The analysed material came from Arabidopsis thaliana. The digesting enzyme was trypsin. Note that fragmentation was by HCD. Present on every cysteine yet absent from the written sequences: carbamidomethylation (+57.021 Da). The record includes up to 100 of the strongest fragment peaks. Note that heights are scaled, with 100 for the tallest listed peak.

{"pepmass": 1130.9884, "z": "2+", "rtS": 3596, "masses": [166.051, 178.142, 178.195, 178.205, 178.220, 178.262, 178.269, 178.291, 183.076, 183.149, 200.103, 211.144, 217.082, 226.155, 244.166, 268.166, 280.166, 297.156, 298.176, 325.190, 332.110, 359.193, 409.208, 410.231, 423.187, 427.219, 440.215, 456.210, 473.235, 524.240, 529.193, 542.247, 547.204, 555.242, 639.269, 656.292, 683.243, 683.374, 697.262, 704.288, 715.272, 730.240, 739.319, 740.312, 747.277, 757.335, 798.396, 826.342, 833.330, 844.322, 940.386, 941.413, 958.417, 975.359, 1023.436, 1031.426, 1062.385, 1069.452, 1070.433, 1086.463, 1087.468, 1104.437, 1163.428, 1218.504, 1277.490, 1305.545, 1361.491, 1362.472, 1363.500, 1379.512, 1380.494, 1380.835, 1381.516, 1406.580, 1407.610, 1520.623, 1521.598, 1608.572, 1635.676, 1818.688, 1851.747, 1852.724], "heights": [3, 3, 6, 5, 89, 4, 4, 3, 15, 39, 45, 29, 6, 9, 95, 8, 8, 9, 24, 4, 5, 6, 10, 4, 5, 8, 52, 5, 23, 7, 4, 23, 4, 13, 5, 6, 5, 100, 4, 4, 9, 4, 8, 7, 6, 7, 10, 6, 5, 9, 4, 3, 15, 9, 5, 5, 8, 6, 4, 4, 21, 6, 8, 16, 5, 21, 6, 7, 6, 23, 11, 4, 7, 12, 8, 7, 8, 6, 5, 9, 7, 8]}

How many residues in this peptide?
It contains 20 residues.

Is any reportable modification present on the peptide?
None.

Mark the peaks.
b2-NH3 183.076, internal-PL-CO 183.149, b2 200.103, internal-PL 211.144, internal-SE 217.082, y2-H2O 226.155, y2 244.166, internal-PLS-H2O 280.166, b3 297.156, internal-PLS 298.176, internal-PIN 325.190, internal-SED 332.110, y3 359.193, internal-PLSE 427.219, internal-DPIN 440.215, y4-NH3 456.210, y4 473.235, internal-PLSED 542.247, internal-PLSEDN 656.292, y6 683.374, y7 798.396, y8-NH3 941.413, y8 958.417, y18++ 1031.426, y9-H2O 1069.452, y9-NH3 1070.433, y19-H2O++ 1086.463, y9 1087.468, y10 1218.504, y11 1305.545, y12 1406.580, y13 1520.623, y14 1635.676, y16 1851.747

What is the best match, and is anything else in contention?
AQPLSEDNTSMECDPINDPK
Certainty: secure, 99%